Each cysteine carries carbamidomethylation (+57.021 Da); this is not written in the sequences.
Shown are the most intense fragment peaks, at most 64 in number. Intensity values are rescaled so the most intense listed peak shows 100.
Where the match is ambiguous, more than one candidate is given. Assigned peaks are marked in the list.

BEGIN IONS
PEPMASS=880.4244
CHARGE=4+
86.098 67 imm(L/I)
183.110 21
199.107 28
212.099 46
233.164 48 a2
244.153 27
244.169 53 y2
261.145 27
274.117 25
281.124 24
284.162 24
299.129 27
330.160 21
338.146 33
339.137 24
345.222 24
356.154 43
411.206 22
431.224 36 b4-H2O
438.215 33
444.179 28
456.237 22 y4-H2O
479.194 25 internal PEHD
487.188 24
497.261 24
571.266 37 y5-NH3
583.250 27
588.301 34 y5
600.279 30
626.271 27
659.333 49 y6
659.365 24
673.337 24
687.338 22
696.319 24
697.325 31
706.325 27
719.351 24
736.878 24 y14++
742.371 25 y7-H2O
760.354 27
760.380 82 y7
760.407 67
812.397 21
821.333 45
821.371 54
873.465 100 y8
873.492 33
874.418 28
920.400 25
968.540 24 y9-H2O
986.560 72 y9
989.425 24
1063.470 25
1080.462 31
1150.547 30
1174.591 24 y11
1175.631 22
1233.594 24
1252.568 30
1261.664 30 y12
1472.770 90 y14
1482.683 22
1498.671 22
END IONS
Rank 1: IFTSLEPEHDLNDVCLYPNSGMLLTANETPK, 0.90
Chemical formula: C154H240N38O52S2
Calculated monoisotopic mass: 3517.6745 Da
Share of listed intensity explained: 39%
Cleavages seen: 9 of 30
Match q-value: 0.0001
Protein: Nucleolar protein 10 (NOL10, Q9BSC4)
Protein positions: 305-335
Protein's organism: Homo sapiens
Order taken from the database: I1-Y17, P18-N19, G21-M22, N27-T29, P30-K31

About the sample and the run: Species sampled: Homo sapiens. Tryptic peptides from 4 µg cell lysate, injected onto 2 m monolithic silica C18 capillary column (100 µm i.d.), 8 h gradient at 500 nL/min, TripleTOF 5600. The sample: material: induced pluripotent stem cells; strain: 32R1-P32. Protein digestion was performed with trypsin. Tandem mass spectra were obtained on TripleTOF 5600.